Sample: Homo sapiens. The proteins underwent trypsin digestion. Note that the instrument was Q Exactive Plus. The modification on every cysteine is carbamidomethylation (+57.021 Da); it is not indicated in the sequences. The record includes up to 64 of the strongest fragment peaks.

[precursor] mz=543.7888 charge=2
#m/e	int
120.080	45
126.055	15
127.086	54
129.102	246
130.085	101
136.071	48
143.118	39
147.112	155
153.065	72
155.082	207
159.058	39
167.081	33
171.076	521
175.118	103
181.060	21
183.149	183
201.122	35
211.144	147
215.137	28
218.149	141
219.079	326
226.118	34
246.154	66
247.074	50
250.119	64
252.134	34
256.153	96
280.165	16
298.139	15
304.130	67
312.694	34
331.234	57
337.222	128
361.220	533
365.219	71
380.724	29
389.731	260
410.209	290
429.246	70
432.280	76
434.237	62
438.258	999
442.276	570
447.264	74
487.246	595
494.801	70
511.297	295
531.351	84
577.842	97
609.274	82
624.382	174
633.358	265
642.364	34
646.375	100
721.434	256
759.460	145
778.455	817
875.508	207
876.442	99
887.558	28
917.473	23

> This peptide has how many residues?
10 residues in total.

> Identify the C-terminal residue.
R, that is, arginine.

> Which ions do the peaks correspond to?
[(438.258, "y9-H3PO4 2+"), (778.455, "y8-H3PO4"), (487.246, "y9 2+"), (442.276, "y4"), (361.220, "y7-H3PO4 2+"), (511.297, "y5-H3PO4"), (410.209, "y7 2+"), (389.731, "y8-H3PO4 2+"), (721.434, "y7-H3PO4"), (875.508, "y9-H3PO4"), (155.082, "int PG"), (183.149, "a2"), (624.382, "y6-H3PO4"), (211.144, "b2"), (337.222, "a4"), (175.118, "y1"), (256.153, "y5-H3PO4 2+"), (609.274, "y5"), (365.219, "b4"), (494.801, "precursor-H3PO4 2+"), (246.154, "y2"), (127.086, "int PG-CO"), (312.694, "y6-H3PO4 2+"), (252.134, "int PGP")]

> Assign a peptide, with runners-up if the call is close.
IPGPLS[Phospho]PVAR
Confidence: confident